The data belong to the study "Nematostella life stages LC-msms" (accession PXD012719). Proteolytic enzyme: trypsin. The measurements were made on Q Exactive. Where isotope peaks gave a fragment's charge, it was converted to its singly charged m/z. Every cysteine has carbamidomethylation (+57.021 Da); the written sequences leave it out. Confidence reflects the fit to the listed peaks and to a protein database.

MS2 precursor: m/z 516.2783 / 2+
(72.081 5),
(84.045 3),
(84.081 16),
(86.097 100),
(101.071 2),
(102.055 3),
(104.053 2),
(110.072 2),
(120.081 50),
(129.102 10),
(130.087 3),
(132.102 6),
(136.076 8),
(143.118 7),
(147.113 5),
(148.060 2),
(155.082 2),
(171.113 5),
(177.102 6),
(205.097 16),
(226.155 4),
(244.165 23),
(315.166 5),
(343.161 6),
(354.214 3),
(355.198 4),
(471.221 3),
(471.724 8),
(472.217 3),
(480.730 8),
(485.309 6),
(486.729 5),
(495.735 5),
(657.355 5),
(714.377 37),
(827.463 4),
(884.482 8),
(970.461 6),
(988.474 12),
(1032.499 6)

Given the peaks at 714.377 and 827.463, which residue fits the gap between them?
Gap 113.086: leucine or isoleucine (L/I), residue mass 113.084.

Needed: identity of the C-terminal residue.
Lysine (K).

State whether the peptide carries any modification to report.
No reportable modification.

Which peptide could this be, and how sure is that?
FGIGGDIQPK
Confidence: high

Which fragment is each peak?
Q-NH3 immonium at 84.045, K-NH3 immonium at 84.081, L/I immonium at 86.097, Q immonium at 101.071, F immonium at 120.081, y1-H2O at 129.102, y1-NH3 at 130.087, GI-CO internal at 143.118, y1 at 147.113, GI internal at 171.113, a2 at 177.102, b2 at 205.097, y2-H2O at 226.155, y2 at 244.165, IGGD internal at 343.161, y3-H2O at 354.214, y3-NH3 at 355.198, y4 at 485.309, y6 at 657.355, y7 at 714.377, y8 at 827.463, y9 at 884.482

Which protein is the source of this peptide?
60S ribosomal protein L7a (NEMVEDRAFT_v1g236492, A7RN14), residues 39 to 48.

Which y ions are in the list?
y1, y2, y4, y6, y7, y8 and y9.

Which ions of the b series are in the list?
b2.